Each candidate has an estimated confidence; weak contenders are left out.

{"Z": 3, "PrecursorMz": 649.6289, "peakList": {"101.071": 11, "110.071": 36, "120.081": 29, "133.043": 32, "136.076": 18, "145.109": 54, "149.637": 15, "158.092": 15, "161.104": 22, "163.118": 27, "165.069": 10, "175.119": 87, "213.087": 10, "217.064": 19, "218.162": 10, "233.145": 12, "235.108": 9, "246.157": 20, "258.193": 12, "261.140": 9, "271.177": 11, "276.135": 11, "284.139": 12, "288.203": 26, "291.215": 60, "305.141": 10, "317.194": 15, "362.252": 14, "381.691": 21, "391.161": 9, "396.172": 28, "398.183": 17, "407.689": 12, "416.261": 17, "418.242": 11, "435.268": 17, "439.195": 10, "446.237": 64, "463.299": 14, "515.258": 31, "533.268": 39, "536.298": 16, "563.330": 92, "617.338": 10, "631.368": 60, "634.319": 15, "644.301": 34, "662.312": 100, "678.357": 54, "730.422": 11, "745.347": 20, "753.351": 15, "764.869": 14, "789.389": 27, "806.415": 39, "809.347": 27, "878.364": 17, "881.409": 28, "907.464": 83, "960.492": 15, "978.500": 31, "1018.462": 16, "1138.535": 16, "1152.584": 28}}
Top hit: (+144.10)-TAESEM(+15.99)C(+57.02)ATQDFQLR (confidence 0.99)
Molecular formula: C76[13C]3H127N22[15N]O30S2 | Precursor error: +0.9 ppm | Intensity explained: 62% | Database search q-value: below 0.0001 | From protein: Mitochondria-eating protein (Spata18, Q0P557) | Residues: 94-108 | Neutral mass: 1945.865 Da | Order not fixed by the main ion series: none
Peak assignments:
imm Q 101.071
imm F 120.081
imm C(cam) 133.043
intact tag 145.109
y1-NH3 158.092
y1 175.119
a1 218.162
b1 246.157
y2-NH3 271.177
internal FQ 276.135
y2 288.203
b2 317.194
internal QDF 391.161
y3 416.261
a3 418.242
b3 446.237
b4-H2O 515.258
b4 533.268
y4 563.330
a5 634.319
b5-H2O 644.301
b5 662.312
y5 678.357
b6-CH4SO 745.347
y6-NH3 789.389
y6 806.415
b6 809.347
y7 907.464
y8-H2O 960.492
y8 978.500
y9 1138.535

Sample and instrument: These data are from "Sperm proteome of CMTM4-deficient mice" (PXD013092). The sample under study is from Mus musculus. Recorded for this sample: material: sperm; itraq mix: Cmtm4 knockout and wild type. The peptides come from proteins digested with trypsin. Acquired on Q Exactive.